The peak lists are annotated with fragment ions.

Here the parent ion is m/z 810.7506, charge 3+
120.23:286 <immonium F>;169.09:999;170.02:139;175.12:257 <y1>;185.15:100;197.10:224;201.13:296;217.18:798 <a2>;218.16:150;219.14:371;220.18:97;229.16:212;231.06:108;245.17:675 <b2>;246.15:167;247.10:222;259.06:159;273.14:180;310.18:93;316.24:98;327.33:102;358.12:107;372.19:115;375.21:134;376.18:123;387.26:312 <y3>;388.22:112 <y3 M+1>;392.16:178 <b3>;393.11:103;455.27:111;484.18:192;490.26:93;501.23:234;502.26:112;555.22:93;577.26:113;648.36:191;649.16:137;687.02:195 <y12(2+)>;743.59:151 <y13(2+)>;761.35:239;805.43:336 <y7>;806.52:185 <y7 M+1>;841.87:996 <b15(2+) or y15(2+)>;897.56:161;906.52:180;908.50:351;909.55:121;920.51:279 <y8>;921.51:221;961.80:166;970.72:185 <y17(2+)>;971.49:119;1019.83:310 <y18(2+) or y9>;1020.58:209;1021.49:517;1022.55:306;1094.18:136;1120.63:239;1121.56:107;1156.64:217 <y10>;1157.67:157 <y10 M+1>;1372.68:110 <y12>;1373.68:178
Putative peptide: LMFVEEPVLSEHVDGFVDVLR
Reliability: 99%
Also possible: none
Modifications: none; Chemical formula: C111H172N26O33S; Calculated monoisotopic mass: 2429.2301 Da; Intensity explained: 39%; Bond coverage: 10 of 20; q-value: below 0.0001; Observed mass: 2429.230 Da; Order not shown by the fragments: L1-M2, E5-V8, S10-E11, H12-V13, G15-D18, V19-L20

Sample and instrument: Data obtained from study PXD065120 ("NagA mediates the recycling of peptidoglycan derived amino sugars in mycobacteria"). Source species: Mycolicibacterium smegmatis. Sample conditions: material: whole cells; medium: Middlebrook 7H9; time: mid-exponential phase (OD600 0.8); genotype: wild type. Peptides were generated by digestion with trypsin. What were the spectra measured on? Orbitrap Fusion. MS2 resolution: low (0.5 m/z tolerance).